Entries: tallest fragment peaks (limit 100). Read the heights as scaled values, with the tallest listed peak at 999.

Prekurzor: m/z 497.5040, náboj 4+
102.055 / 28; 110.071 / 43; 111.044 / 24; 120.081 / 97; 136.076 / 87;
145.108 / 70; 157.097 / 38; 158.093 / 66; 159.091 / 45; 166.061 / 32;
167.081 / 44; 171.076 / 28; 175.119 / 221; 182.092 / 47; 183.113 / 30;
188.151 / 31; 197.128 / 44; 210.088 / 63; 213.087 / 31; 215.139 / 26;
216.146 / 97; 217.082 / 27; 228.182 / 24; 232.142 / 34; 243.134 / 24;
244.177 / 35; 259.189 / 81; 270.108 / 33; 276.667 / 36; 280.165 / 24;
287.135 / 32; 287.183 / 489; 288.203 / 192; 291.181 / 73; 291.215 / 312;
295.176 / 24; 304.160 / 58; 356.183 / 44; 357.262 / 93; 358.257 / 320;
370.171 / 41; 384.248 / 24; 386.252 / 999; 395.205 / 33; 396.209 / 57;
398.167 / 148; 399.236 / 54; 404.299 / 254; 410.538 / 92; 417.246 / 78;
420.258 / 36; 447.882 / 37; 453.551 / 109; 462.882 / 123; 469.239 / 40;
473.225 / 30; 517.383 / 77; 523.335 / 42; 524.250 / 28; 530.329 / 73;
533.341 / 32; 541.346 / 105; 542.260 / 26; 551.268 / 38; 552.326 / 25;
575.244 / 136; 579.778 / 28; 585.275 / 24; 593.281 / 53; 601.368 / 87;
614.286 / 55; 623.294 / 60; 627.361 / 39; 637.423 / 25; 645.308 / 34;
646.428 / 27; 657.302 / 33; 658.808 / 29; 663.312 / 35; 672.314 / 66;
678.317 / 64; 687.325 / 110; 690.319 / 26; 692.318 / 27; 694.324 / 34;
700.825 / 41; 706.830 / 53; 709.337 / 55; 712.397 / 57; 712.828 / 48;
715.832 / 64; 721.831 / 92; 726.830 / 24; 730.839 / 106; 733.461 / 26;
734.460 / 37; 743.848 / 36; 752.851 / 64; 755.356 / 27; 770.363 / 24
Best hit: [iTRAQ4plex]-AAVPSGASTGIYEALELR with a calcium ion in place of two protons (+37.947 Da); the site is not settled (probable)
Marked peaks: immonium E at 102.055, immonium Y at 136.076, whole tag at 145.108, y1-NH3 at 158.093, y1 at 175.119, a1 at 188.151, int. VP at 197.128, int. LE-CO at 215.139, b1 at 216.146, int. LE at 243.134, a2 at 259.189, b2 at 287.183, y2 at 288.203, a3 at 358.257, b3 at 386.252, y3-H2O at 399.236, y3 at 417.246, y4 at 530.329, y9-H2O(2+) at 542.260, y9(2+) at 551.268, b5-H2O at 552.326, y10-NH3(2+) at 593.281, y5 at 601.368, b6 at 627.361, y11(2+) at 645.308, y12-NH3(2+) at 672.314, y13-NH3(2+) at 700.825, y13(2+) at 709.337, y14-H2O(2+) at 743.848, y14(2+) at 752.851

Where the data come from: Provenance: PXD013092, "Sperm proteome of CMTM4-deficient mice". Species: Mus musculus. Cleaved with trypsin. Acquisition instrument: Q Exactive.